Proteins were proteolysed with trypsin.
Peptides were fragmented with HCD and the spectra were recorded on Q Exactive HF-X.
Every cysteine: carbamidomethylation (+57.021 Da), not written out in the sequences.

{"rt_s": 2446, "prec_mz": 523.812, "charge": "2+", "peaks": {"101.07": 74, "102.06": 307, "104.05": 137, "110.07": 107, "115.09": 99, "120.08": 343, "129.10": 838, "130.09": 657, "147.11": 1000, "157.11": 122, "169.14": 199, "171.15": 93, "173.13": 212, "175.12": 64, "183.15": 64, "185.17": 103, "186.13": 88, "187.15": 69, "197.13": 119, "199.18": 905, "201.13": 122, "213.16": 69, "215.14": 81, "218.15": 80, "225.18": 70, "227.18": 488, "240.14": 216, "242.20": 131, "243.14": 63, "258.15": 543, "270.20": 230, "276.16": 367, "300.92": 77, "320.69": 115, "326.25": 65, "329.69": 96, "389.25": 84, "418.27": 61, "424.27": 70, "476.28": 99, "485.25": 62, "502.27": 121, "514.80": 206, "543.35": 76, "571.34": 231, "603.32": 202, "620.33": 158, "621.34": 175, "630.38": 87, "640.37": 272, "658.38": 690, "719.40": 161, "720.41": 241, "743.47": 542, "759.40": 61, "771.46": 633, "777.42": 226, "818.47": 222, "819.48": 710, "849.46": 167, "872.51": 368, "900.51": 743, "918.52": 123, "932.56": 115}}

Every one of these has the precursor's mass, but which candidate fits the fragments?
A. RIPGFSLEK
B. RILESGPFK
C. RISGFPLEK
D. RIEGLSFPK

Choose A, RIPGFSLEK.

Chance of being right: 99%
What each peak is: 102.06 (imm(E)) | 120.08 (imm(F)) | 129.10 (y1-H2O) | 130.09 (y1-NH3) | 147.11 (y1) | 173.13 (SL-CO internal) | 201.13 (SL internal) | 215.14 (LE-CO internal) | 242.20 (a2) | 243.14 (LE internal) | 258.15 (y2-H2O) | 270.20 (b2) | 276.16 (y2) | 320.69 (b6-H2O++) | 329.69 (b6++) | 389.25 (y3) | 424.27 (b4) | 476.28 (y4) | 514.80 (parent-H2O++) | 543.35 (a5) | 571.34 (b5) | 630.38 (a6) | 640.37 (b6-H2O) | 658.38 (b6) | 743.47 (a7) | 771.46 (b7) | 777.42 (y7) | 872.51 (a8) | 900.51 (b8)